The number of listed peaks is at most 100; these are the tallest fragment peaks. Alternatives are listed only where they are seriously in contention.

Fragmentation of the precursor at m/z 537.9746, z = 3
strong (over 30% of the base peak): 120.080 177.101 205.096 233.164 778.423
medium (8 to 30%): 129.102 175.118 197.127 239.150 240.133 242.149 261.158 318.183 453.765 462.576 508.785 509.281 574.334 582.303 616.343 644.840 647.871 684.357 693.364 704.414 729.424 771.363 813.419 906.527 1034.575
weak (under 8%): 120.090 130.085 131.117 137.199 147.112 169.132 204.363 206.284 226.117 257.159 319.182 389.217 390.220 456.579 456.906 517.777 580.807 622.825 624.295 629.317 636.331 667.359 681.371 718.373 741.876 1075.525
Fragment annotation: 778.42 y6, 177.10 a2, 120.08 immonium F, 233.16 int(FL-CO), 205.10 b2, 261.16 int(FL), 906.53 y7, 1034.58 y8, 197.13 int(PV), 647.87 y10++, 318.18 b3, 509.28 y8-NH3++, 242.15 int(IQ), 582.30 y4, 453.77 y7++, 175.12 y1, 574.33 y9++, 704.41 y11++, 389.22 int(FIQ), 681.37 y5, 257.16 int(QK), 169.13 int(PV-CO)
Call: GFLFIQKPVMYIR - 0.99
Mods: none; Elemental formula: C79H122N18O16S; Mass error: +0.8 ppm; Explained intensity: 65%; Cleavages seen: 9 of 12; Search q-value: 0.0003; From protein: FACT complex subunit ssrp1-B (hmg-3, O01683); Species: Caenorhabditis elegans; Observed mass: 1610.902 Da; Residues whose order the peaks leave open: G1-F2, M10-I12

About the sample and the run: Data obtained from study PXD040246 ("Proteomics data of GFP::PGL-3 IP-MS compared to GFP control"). Sample origin: Caenorhabditis elegans. Sample details: material: embryos; treatment: heat stress (26 °C); extract: GFP-Trap immunoprecipitation. Digestion: trypsin. Instrument: Orbitrap Exploris 480, HCD.